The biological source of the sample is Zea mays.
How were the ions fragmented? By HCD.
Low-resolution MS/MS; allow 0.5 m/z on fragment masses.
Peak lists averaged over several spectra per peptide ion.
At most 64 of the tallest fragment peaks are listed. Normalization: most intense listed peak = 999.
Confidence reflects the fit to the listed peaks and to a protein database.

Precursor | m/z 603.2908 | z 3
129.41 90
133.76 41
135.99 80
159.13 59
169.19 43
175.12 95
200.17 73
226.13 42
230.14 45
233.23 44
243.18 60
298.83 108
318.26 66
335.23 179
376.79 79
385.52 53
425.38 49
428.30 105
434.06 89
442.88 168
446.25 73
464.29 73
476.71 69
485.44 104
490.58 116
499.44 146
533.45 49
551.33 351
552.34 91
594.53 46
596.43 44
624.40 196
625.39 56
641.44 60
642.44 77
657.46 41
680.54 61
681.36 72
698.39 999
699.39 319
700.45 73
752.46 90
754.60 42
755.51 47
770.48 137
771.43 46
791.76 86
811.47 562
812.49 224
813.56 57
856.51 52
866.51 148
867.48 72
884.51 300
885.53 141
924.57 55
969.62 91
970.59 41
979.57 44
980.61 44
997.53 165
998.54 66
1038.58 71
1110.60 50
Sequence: EC[Carbamidomethyl]RPVQNLLFSEC[Carbamidomethyl]R
Certainty: 99%
Calculated mass: 1806.8505 Da
Intensity explained: 73%
Bonds covered: 9 of 13
Order not fixed by the main ion series: E1-V5
Interpreted peaks: 175.12: y1, 318.26: y2-NH3, 335.23: y2, 428.30: b3-H2O, 434.06: b7-H2O^2+, 442.88: b7^2+, 464.29: y3, 490.58: b8-H2O^2+, 499.44: b8^2+, 551.33: y4, 552.34: y4 isotope, 624.40: b5-H2O or y10-H2O^2+, 642.44: b5, 681.36: y5-NH3, 698.39: y5, 699.39: y5 isotope, 752.46: b6-H2O, 770.48: b6, 771.43: b6 isotope, 811.47: y6, 812.49: y6 isotope, 866.51: b7-H2O, 884.51: b7, 885.53: b7 isotope, 924.57: y7, 969.62: a8, 979.57: b8-H2O, 997.53: b8, 998.54: b8 isotope, 1038.58: y8, 1110.60: b9